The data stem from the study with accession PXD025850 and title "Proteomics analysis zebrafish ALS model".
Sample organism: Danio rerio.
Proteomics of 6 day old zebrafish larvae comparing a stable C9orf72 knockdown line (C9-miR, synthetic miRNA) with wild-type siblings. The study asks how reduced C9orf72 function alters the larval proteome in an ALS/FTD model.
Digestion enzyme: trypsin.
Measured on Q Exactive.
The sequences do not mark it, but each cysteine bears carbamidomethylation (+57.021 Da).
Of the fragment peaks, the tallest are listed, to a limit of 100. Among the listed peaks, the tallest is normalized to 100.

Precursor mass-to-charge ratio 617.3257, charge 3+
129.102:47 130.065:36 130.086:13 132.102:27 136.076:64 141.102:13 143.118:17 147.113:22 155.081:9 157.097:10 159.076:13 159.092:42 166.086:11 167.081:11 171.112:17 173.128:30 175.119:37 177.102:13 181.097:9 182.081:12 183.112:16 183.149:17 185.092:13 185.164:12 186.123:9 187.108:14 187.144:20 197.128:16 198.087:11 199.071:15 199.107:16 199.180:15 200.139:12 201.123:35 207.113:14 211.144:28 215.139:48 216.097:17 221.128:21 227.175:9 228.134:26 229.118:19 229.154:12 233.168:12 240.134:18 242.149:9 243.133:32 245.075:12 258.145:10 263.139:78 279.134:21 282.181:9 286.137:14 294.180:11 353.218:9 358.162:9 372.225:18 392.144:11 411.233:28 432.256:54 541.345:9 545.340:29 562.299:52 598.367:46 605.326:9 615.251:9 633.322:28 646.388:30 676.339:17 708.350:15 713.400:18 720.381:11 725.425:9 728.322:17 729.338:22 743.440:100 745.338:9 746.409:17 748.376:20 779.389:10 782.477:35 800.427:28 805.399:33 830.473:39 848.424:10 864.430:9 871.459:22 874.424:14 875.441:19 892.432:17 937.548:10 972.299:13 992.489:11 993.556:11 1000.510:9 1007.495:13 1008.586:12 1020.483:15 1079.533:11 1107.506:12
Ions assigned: 175.12: y1 +R, 432.26: y4 +GSL, 545.34: y5 +I, 646.39: y6 +T, 743.44: y7 +P, 372.23: y7^2, 830.47: y8 +S, 562.30: b4, 748.38: b5 +W, 805.40: b6 +G, 892.43: b7 +S, 1020.48: b8 +Q, 725.43: y7-18, 874.42: b7-18, 720.38: a5, 864.43: a7, 992.49: a8, 240.13: internal IGS-18, 258.15: internal IGS, 286.14: internal SPT, 136.08: immonium Y, 159.09: immonium W
First choice: RYIEWGSQSPTIGSLR
How sure: 99%
Modifications: none
Share of listed intensity explained: 32%
Bond coverage: 10 of 15
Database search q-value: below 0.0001
Protein match: Crygmx protein (crygmx, Q5XTN0)
Protein positions: 154-169
Species: Danio rerio
Measured neutral mass: 1848.955 Da
Stretches of unproven order: R1-E4, G13-L15